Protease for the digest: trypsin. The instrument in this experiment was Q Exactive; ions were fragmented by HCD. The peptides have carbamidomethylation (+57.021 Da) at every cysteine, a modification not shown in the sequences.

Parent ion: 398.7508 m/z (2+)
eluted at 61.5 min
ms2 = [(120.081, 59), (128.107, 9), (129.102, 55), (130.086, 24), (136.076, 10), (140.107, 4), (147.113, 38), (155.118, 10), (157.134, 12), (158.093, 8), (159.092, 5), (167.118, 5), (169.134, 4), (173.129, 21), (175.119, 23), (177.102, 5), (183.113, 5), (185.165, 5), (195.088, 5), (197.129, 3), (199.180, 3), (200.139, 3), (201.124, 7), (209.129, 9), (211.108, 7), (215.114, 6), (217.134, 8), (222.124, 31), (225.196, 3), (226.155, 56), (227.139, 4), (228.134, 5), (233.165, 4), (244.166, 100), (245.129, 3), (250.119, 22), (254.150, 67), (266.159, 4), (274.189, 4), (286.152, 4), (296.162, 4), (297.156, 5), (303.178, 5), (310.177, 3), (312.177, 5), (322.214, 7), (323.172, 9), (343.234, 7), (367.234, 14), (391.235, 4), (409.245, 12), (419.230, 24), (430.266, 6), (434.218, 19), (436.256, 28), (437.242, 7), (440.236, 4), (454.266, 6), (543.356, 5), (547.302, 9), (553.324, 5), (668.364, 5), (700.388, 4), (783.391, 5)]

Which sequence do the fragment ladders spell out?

Precursor neutral mass is 795.487 Da (m/z 398.7508, charge state 2+).

y series from the C-terminal end, starting value H2O + H+ (19.018):
y1 147.113: +128.095 = K
y2 244.166: +97.053 = P
y3 343.234: +99.068 = V
y4 430.266: +87.032 = S
y5 543.356: +113.090 = L/I
Whole peptide (MH+) minus the last y ion: 253.14 = maybe P + R; order not shown

b series, reading in from the N-terminus, initial value a proton (1.007):
b1 140.107: +139.100 = L/I with the terminal +26.02
b2 254.150: +114.043 = N
b3 367.234: +113.084 = L/I
b4 454.266: +87.032 = S
Remainder from the last b ion to MH+ minus water: 324.22 = a stretch of undetermined residues

Match = (+26.02)-LNLSVPK, mass (calc.) = 795.485 Da. These steps cannot tell L from I.

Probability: 0.90
Fragment matches: 129.102 y1-H2O, 130.086 y1-NH3, 140.107 b1, 147.113 y1, 169.134 int. VP-CO, 173.129 int. LS-CO, 183.113 int. LS-H2O, 197.129 int. VP, 200.139 int. NL-CO, 201.124 int. LS, 226.155 a2, 227.139 y2-NH3, 228.134 int. NL, 244.166 y2, 254.150 b2, 343.234 y3, 367.234 b3, 430.266 y4, 436.256 b4-H2O, 437.242 b4-NH3, 454.266 b4, 543.356 y5